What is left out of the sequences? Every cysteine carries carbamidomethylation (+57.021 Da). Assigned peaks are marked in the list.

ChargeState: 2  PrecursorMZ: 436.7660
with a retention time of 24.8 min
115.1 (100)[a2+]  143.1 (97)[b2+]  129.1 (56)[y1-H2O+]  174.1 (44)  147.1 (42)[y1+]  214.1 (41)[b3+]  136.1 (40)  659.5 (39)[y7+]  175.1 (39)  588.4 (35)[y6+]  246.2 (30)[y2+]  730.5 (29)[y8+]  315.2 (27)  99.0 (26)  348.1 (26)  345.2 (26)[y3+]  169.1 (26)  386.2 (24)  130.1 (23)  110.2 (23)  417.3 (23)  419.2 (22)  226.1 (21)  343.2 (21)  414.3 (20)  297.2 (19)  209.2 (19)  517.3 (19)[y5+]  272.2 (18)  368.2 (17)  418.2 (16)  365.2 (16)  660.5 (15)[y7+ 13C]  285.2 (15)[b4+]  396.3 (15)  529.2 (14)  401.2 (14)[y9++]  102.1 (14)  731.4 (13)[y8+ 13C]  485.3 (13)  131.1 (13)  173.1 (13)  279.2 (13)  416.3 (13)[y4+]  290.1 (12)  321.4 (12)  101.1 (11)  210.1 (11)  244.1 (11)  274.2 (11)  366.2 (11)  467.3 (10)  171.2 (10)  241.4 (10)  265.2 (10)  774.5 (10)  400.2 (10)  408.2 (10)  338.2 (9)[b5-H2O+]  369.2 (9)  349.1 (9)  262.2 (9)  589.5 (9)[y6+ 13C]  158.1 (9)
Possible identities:
  AAAAATAVVK, almost certain
Molecular formula: C38H69N11O12
Calculated mass: 871.5127 Da
Cleavages seen: 9 of 9
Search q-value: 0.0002
Organism: Trypanosoma brucei
Measured neutral mass: 871.517 Da
Order not shown by the fragments: none

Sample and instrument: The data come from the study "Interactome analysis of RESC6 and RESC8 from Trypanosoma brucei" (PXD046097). The sample under study is from Trypanosoma brucei. Sample details: strain: procyclic form 29-13; material: mitochondrial extract; extract: streptavidin pulldown of biotinylated proteins; genotype: RESC6-TurboID, RESC14 RNAi. Protein cleavage by trypsin. Acquisition details: instrument Orbitrap Fusion Lumos, fragmentation HCD. Expect fragment mass errors of up to 0.5 m/z.